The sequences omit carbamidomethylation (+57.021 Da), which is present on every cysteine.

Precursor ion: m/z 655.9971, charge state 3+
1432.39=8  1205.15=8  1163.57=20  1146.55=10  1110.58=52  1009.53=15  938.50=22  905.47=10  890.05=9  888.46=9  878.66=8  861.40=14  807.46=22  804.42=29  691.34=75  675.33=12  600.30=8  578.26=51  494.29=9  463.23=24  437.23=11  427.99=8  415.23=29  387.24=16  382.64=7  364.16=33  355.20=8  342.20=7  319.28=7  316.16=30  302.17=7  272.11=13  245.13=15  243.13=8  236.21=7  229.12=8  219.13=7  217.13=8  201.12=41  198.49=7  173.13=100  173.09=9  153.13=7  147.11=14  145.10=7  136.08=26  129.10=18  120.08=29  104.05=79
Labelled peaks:
ion	m/z
y1 +K	147.11
y3 +CG	364.16
y4 +V	463.23
y5 +D	578.26
y6 +I	691.34
y7 +L	804.42
y8 +T	905.47
y11 +GSN	1163.57
y1-H2O	129.10
y11-NH3	1146.55
b3-H2O	272.11
int. ID-CO	201.12
int. PF-CO	217.13
int. ID	229.12
int. PF	245.13
int. PFA	316.16
int. LID	342.20
int. PFAV	415.23
imm M	104.05
imm F	120.08
Proposed peptide: ASMPFAVVGSNTLIDVCGK
Probability: 90%
Theoretical neutral mass: 1964.9700 Da
Matched intensity: 55%
Backbone bonds with an ion: 8 of 18

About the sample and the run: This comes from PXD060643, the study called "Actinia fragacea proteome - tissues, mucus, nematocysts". The sample is from Actinia fragacea. Sample conditions: material: nematocysts; extract: SDT buffer protein extract, trypsin digest. Proteins were proteolysed with trypsin. Mass spectrometer: Q Exactive HF.